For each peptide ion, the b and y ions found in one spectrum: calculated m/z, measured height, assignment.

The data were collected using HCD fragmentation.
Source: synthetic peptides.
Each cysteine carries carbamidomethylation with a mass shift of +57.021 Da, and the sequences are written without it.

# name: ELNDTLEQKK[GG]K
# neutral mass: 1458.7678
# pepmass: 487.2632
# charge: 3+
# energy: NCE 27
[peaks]
m/z=147.113, I=6 y1
m/z=243.134, I=6 b2
m/z=259.176, I=2 y3++
m/z=323.206, I=3 y4++
m/z=387.727, I=6 y5++
m/z=389.251, I=3 y2
m/z=444.269, I=16 y6++
m/z=494.793, I=35 y7++
m/z=517.346, I=4 y3
m/z=552.306, I=47 y8++
m/z=609.328, I=100 y9++
m/z=645.404, I=3 y4
m/z=665.870, I=16 y10++
m/z=774.447, I=8 y5
m/z=887.531, I=4 y6
//

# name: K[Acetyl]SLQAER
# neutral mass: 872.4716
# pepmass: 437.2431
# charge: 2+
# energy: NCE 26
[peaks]
m/z=175.119, I=15 y1
m/z=258.145, I=35 b2
m/z=304.162, I=12 y2
m/z=308.674, I=2 y5++
m/z=371.229, I=15 b3
m/z=375.199, I=38 y3
m/z=499.287, I=6 b4
m/z=503.257, I=53 y4
m/z=616.341, I=100 y5
m/z=703.373, I=98 y6
//

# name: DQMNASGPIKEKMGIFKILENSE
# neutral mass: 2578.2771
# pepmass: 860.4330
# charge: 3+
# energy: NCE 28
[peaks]
m/z=148.060, I=20 y1
m/z=235.092, I=20 y2
m/z=244.093, I=100 b2
m/z=349.135, I=7 y3
m/z=375.133, I=13 b3
m/z=560.213, I=20 b5
m/z=715.842, I=13 b13++
m/z=832.441, I=40 y7
m/z=833.448, I=13 y14++
m/z=938.516, I=7 y16++
m/z=967.027, I=20 y17++
m/z=979.509, I=13 y8
m/z=995.018, I=13 b18++
m/z=1010.543, I=33 y18++
m/z=1046.061, I=20 y19++
m/z=1051.560, I=13 b19++
m/z=1103.083, I=33 y20++
m/z=1116.082, I=13 b20++
m/z=1149.615, I=13 y10
m/z=1168.603, I=33 y21++
//